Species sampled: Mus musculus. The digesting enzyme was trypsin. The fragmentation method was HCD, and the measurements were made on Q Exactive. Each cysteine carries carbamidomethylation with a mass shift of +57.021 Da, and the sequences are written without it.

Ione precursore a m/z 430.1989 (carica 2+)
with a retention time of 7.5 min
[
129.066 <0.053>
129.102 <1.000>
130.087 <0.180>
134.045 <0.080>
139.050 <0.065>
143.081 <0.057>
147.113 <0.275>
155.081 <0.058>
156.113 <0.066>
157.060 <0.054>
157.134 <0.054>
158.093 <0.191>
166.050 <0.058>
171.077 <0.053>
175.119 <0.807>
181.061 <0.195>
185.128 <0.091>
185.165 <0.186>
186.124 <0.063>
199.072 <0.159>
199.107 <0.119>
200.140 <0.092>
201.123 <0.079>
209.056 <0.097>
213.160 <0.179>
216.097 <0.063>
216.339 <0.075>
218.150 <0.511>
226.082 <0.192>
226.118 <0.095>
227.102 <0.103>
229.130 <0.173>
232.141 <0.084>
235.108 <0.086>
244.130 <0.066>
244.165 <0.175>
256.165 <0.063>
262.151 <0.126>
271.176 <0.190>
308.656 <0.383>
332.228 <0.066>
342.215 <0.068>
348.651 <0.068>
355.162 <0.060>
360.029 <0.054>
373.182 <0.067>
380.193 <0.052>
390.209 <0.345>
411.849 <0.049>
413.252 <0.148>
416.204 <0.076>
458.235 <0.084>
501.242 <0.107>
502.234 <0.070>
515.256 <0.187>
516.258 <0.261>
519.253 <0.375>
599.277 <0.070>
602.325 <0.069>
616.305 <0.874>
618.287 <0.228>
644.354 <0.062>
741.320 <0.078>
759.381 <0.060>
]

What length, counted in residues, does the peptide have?
Residues: 7.

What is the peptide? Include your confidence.
  ENPEQSR (99%)

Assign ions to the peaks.
y1 (175.119), y2 (262.151), y3 (390.209), y4 (519.253), y5 (616.305), y5 2+ (308.656), y1-NH3 (158.093), y3-NH3 (373.182), y4-H2O (501.242), y5-NH3 (599.277), b2-H2O (226.082), a2 (216.097), int(PEQ) (355.162)

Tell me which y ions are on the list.
y1, y2, y3, y4 and y5.

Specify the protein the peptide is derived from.
Antithrombin-III (Serpinc1, P32261), residues 210 to 216.

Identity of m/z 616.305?
The identity of the m/z 616.305 peak is y5: the last 5 residues (PEQSR), charge 1+.

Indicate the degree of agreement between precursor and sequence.
The calculated m/z equals 430.1989; accordingly, the error equals +0.1 ppm.